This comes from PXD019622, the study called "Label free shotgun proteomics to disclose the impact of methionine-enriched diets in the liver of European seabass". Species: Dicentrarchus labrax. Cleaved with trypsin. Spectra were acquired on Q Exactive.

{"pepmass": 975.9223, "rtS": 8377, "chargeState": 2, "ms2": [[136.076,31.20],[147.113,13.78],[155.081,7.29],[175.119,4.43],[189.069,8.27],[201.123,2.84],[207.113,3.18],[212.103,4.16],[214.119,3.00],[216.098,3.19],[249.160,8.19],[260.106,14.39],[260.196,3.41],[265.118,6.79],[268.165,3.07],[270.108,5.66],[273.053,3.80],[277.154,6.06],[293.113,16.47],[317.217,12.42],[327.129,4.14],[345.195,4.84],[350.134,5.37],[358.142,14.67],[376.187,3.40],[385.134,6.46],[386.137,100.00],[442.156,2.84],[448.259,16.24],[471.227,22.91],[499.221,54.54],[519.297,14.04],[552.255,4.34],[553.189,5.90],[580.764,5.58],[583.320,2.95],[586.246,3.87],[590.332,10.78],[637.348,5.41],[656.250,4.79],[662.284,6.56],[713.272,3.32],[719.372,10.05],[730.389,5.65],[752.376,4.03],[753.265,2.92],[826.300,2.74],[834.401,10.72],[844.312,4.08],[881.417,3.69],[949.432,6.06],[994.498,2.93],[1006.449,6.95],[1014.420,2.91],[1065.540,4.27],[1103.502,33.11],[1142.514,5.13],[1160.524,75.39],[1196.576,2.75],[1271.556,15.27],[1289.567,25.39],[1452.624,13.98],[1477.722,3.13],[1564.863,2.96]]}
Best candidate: C[+39.9949]ELLYEGPGDDEAAMGIK
Confidence in the match: 75%
Explained peaks:
imm. Y	136.076
y1	147.113
internal GP	155.081
internal MG	189.069
internal GPG	212.103
internal LY-CO	249.160
internal AMG	260.106
y2	260.196
internal YE-CO	265.118
internal PGD	270.108
b2	273.053
internal LY	277.154
internal YE	293.113
y3	317.217
internal GPGD	327.129
internal YEG	350.134
a3	358.142
internal PGDD	385.134
b3	386.137
y4	448.259
a4	471.227
b4	499.221
y5	519.297
y11++	552.255
y12++	580.764
y6	590.332
b5	662.284
y7	719.372
y8	834.401
y9	949.432
y10	1006.449
y11	1103.502
y12-H2O	1142.514
y12	1160.524
y13-H2O	1271.556
y13	1289.567
y14	1452.624